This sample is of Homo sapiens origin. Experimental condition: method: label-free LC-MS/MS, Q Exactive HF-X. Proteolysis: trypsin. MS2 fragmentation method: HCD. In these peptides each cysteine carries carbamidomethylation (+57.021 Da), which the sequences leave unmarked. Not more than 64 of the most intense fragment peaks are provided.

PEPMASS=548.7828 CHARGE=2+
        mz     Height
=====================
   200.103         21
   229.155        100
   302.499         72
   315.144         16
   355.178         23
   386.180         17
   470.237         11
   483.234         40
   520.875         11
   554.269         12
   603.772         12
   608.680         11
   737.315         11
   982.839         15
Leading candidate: AQWPAWQPL
Probability correct: 0.99
Calculated monoisotopic mass: 1095.5502 Da
Bond coverage: 5 of 8
Protein match: Spondin-1 (SPON1, Q9HCB6)
Position in protein: 287-295
Observed mass: 1095.551 Da
Cleavage: one end was not made by the enzyme
Residues the ladder does not order: A1-Q2, W6-Q7, P8-L9
Interpreted peaks: 200.103 [b2], 229.155 [y2], 315.144 [internal QW], 355.178 [internal WPA], 386.180 [b3], 483.234 [b4], 554.269 [b5]